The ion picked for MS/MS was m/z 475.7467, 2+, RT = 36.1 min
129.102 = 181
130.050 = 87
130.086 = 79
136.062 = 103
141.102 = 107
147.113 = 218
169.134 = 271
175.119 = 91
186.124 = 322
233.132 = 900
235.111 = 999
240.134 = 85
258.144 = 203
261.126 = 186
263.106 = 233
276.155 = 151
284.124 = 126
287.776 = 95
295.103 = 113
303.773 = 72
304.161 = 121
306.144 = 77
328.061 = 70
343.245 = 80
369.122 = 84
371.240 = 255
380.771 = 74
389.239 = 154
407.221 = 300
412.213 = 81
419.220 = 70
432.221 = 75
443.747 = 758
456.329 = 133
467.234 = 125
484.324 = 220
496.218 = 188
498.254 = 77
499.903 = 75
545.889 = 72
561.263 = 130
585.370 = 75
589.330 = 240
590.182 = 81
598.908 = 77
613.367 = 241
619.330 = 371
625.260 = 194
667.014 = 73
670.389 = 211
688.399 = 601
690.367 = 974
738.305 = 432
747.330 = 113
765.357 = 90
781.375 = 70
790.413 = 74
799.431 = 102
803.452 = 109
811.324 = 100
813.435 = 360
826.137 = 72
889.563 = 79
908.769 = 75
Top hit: M[Oxidation]IATEIEK
Conf.: confident, 99%
PTMs: oxidation on M1 | Precursor mass error: -0.2 ppm | Neutral mass: 949.479 Da | Residues the ladder does not order: T4-E5
Ion assignments:
y6 690.367
a2 233.132
precursor-CH4SO²⁺ 443.747
y5 619.330
y1 147.113
y2-H2O 258.144
b2 261.126
y1-H2O 129.102
y3 389.239
y2 276.155
precursor-NH3²⁺ 467.234
y7 803.452
y1-NH3 130.086
b5-CH4SO 498.254

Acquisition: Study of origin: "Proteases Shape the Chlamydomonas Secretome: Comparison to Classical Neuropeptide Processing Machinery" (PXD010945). This one is from Chlamydomonas reinhardtii. The sample: material: soluble secretome of mating gametes; extract: SDS-PAGE gel slice, tryptic digest. Protein digestion was performed with trypsin. The instrument in this experiment was Orbitrap Fusion.